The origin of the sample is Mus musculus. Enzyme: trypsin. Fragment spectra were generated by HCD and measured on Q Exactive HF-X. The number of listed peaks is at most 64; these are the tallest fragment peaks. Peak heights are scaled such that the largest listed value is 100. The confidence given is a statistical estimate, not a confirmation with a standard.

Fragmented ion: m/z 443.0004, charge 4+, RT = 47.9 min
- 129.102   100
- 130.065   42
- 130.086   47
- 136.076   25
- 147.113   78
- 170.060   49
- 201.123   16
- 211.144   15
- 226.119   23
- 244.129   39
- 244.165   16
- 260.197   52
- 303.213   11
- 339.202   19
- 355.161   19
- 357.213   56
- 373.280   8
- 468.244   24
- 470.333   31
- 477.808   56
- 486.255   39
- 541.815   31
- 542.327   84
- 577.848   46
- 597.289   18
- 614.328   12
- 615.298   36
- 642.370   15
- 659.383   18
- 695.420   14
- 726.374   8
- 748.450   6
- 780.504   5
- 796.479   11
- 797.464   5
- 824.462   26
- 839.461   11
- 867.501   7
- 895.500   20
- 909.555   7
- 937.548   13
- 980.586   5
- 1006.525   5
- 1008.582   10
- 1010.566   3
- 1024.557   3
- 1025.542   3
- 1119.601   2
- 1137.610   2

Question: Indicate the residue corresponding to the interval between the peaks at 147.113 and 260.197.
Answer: Observed difference: 113.084. Matching residue: leucine or isoleucine (L/I). Residue mass: 113.084.

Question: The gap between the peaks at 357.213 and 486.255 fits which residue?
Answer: The match is glutamate (E): gap 129.042, residue mass 129.043.

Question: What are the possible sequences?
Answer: KDLEEAEGRLASPLLK
Match probability: 0.99

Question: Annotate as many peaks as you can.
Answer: y1-H2O (129.102) | y10^2+ (542.327) | y1 (147.113) | b3 (357.213) | y9^2+ (477.808) | y2 (260.197) | y1-NH3 (130.086) | y11^2+ (577.848) | b4 (486.255) | b2 (244.129) | b5 (615.298) | y4 (470.333) | b4-H2O (468.244) | b2-H2O (226.119) | b3-H2O (339.202) | b5-H2O (597.289) | int. PL (211.144) | y12^2+ (642.370) | y3 (373.280)